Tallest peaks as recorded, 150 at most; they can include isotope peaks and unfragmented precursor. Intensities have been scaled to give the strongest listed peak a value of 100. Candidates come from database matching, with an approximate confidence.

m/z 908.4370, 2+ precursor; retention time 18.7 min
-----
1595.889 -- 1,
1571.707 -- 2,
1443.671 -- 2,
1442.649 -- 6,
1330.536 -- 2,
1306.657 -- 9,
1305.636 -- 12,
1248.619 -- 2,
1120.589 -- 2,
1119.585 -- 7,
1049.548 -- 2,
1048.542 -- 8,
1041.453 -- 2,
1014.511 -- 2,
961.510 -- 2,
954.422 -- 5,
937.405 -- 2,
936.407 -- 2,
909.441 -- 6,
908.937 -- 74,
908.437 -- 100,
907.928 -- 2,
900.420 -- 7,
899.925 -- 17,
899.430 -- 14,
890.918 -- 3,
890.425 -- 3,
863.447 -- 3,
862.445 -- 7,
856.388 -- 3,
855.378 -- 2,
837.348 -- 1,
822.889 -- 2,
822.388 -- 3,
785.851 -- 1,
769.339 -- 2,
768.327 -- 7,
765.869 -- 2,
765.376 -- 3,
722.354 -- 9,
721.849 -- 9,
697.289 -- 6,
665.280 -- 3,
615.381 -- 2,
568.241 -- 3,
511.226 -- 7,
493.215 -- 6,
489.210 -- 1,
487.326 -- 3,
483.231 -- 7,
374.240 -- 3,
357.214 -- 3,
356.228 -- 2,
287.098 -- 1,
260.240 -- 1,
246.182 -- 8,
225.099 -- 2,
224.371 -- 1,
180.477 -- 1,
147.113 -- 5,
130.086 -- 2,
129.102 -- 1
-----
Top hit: ATNSHGEASVSC(cam)QLQVK 99%
Modified residues: carbamidomethylation on C12; Formula: C73H122N24O28S; Calculated mass: 1814.8581 Da; Precursor error: +0.7 ppm; Intensity explained: 90%; Bond coverage: 15 of 16; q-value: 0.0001; Source protein: Titin (PSYICH_LOCUS13344, A0A9P0D1M7); Location: 3596-3612; Species: Psylliodes chrysocephalus; Residues whose order the peaks leave open: A1-T2
Fragment assignments:
- 908.437: precursor++
- 908.937: precursor++ 13C
- 899.925: precursor-NH3++
- 899.430: precursor-H2O++
- 1305.636: y12+
- 721.849: y13++
- 722.354: y13++ 13C
- 246.182: y2+
- 1048.542: y9+
- 862.445: y7+
- 511.226: b5+
- 483.231: a5+
- 1119.585: y10+
- 768.327: b8+
- 900.420: precursor-NH3++ 13C
- 697.289: b7+
- 909.441: precursor++ 13C2
- 493.215: b5-H2O+
- 1442.649: b14+
- 954.422: b10+
- 147.113: y1+
- 374.240: y3+
- 665.280: b13++
- 765.376: y14++
- 568.241: b6+
- 822.388: y15++
- 357.214: y3-NH3+
- 487.326: y4+
- 863.447: y7+ 13C
- 1248.619: y11+
- 1041.453: b11+
- 936.407: b10-H2O+
- 356.228: y3-H2O+
- 1120.589: y10+ 13C
- 961.510: y8+
- 937.405: b10-H2O+ 13C
- 1049.548: y9+ 13C
- 822.889: y15++ 13C
- 225.099: int SH
- 130.086: y1-NH3+
- 615.381: y5+
- 785.851: b15++
- 837.348: b9-H2O+
- 129.102: y1-H2O+
- 489.210: int SC(cam)QL

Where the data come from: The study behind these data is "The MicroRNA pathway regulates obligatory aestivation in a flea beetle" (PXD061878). Sampled organism(s): Psylliodes chrysocephalus. Sample conditions: material: whole body, adult females (pool of 4). Peptides were produced with trypsin as the protease. Mass spectrometer: Q Exactive. Fragmentation method: HCD.